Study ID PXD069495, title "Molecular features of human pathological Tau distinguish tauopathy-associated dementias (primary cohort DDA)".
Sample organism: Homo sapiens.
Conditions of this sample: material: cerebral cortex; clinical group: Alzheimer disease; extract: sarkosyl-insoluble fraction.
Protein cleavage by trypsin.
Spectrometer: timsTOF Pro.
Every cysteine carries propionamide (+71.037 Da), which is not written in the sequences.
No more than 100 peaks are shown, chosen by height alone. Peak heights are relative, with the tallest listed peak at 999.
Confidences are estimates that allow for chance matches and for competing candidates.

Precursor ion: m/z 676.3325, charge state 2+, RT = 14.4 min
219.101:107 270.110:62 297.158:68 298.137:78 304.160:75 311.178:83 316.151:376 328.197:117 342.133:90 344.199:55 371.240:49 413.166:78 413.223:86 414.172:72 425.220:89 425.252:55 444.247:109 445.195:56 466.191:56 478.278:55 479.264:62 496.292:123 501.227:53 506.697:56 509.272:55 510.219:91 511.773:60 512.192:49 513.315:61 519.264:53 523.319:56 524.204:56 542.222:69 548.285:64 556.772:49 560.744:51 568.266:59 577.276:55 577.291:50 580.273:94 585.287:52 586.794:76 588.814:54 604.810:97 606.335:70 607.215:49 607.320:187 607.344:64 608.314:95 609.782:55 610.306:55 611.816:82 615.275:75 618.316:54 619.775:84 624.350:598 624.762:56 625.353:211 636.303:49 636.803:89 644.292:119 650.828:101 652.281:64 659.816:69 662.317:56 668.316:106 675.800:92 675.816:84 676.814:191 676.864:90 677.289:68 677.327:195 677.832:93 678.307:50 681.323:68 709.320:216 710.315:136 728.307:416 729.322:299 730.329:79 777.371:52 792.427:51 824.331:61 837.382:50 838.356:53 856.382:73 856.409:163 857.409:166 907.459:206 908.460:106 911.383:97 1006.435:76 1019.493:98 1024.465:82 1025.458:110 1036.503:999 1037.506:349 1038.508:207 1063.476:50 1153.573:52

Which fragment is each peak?
* 219.10 = y(2)
* 316.15 = y(3)
* 445.20 = y(4)
* 728.31 = y(7)
* 856.38 = y(8)
* 1024.47 = y(10)
* 328.20 = b(3)
* 425.25 = b(4)
* 496.29 = b(5)
* 624.35 = b(6)
* 792.43 = b(8)
* 907.46 = b(9)
* 1036.50 = b(10)
* 298.14 = y(3)-H2O
* 542.22 = y(5)-H2O
* 710.32 = y(7)-H2O
* 838.36 = y(8)-H2O
* 1006.44 = y(10)-H2O
* 311.18 = b(3)-NH3
* 478.28 = b(5)-H2O
* 479.26 = b(5)-NH3
* 606.34 = b(6)-H2O
* 607.32 = b(6)-NH3
* 304.16 = b(6)-NH3^2
* 1019.49 = b(10)-NH3
* 297.16 = internal AQP
* 342.13 = internal DEP
* 413.17 = internal PADE
* 425.22 = internal QPAQ
* 510.22 = internal PADEP
* 580.27 = internal PAQPAD
* 625.35 = b(6) 13C
* 908.46 = b(9) 13C
* 1037.51 = b(10) 13C
* 1038.51 = b(10) 13C2

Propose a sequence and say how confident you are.
KAQPAQPADEPAE, very strong, 99%

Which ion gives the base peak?
The peak at m/z 1036.503 comes from b(10), that is, the first 10 residues (KAQPAQPADE), charge 1+.

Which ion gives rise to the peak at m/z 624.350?
The ion at m/z 624.350 is b(6), corresponding to the first 6 residues (KAQPAQ), charge 1+.